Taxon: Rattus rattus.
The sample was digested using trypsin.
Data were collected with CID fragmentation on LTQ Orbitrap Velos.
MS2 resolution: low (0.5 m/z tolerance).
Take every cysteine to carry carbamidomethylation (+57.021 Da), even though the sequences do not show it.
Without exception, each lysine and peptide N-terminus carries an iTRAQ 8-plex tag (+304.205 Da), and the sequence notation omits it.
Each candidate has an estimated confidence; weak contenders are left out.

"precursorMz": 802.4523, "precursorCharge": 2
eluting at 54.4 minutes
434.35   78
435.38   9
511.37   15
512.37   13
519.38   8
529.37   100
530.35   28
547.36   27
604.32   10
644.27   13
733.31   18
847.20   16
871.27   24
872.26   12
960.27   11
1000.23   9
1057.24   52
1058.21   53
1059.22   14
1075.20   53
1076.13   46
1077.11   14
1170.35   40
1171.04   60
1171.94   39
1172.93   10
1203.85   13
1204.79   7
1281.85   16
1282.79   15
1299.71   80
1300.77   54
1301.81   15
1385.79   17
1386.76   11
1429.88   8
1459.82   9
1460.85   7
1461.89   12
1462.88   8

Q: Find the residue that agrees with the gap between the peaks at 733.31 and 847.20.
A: Gap of 113.89 observed, consistent with residue mass 114.04 for asparagine (N).

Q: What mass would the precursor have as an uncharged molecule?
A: The neutral mass is 1602.890 Da, from (m/z − 1.00728) × 2.

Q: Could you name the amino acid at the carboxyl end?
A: R = arginine.

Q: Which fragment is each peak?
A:
y5+: 644.27
y7+: 871.27
y8+: 1000.23
y9+: 1057.24
y10+: 1170.35
b1+: 434.35
b2+: 547.36
b3+: 604.32
b4+: 733.31
b5+: 847.20
b6+: 960.27
b10+: 1429.88
y4-H2O+: 511.37
a2+: 519.38
y4+ or y9++: 529.37
b1+ iso1: 435.38
y7+ iso1: 872.26

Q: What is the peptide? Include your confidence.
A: ELGENLDQILR
Estimated probability: 0.99

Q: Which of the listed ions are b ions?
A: b1, b2, b3, b4, b5, b6 and b10.